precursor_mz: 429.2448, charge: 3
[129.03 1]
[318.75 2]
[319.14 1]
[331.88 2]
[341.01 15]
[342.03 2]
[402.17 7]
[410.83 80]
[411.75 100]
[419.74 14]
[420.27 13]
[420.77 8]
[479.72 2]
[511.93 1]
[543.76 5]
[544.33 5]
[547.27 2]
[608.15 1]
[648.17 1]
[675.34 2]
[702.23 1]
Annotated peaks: 319.14 y3; 547.27 y5; 675.34 y7; 479.72 y10²⁺; 543.76 y11²⁺
Plausible peptides: {"AKKPSVGANNTAK": "probable, 90%"}
Modifications: none
Theoretical neutral mass: 1284.7150 Da
Mass error: -1.9 ppm
Explained intensity: 5%
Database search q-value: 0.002
Protein: Pumilio homology domain family member 4 (PUF4, P25339)
Location: 237-249
Residues whose order the peaks leave open: A1-K2, P4-V6, G7-A8, T11-K13

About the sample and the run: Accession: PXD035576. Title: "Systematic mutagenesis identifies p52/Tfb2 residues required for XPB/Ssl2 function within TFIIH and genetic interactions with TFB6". The biological material was derived from Saccharomyces cerevisiae. Conditions of this sample: material: Rad3-protein A immunoprecipitate (TFIIH) from whole-cell extract; medium: CSM minus leucine; extract: IgG pull-down, TEV elution, trypsin digest. Digestion enzyme: trypsin. Run on Orbitrap Eclipse. Low-resolution MS/MS; allow 0.5 m/z on fragment masses.